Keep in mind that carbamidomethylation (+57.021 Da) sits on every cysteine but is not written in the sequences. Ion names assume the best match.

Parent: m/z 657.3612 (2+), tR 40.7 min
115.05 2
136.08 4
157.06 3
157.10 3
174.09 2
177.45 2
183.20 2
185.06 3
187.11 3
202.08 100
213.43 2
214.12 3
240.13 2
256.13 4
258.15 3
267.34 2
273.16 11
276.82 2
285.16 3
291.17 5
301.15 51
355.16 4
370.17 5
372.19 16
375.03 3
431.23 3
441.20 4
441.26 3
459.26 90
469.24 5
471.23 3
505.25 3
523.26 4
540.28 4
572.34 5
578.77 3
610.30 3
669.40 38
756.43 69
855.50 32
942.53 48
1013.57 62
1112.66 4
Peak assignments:
174.09 → a2
185.06 → b2-NH3
187.11 → SV internal
202.08 → b2
214.12 → NV internal
240.13 → VAS-H2O internal
258.15 → VAS internal
273.16 → a3
291.17 → y3
301.15 → b3
355.16 → b4-NH3
372.19 → b4
459.26 → y5
540.28 → b6-H2O
572.34 → y6
669.40 → y7
756.43 → y8
855.50 → y9
942.53 → y10
1013.57 → y11
Putative peptide: SNVASVSPIPAGSK
ID confidence: secure
Modified residues: none; Monoisotopic mass: 1312.6987 Da; Precursor mass error: +7.0 ppm; Matched intensity: 88%; Bond coverage: 9 of 13; Protein: Cytoplasmic dynein 1 light intermediate chain 1 (DYNC1LI1, Q9Y6G9); Protein positions: 415-428; Measured neutral mass: 1312.708 Da

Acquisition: organism=Homo sapiens. Which fragmentation method? HCD.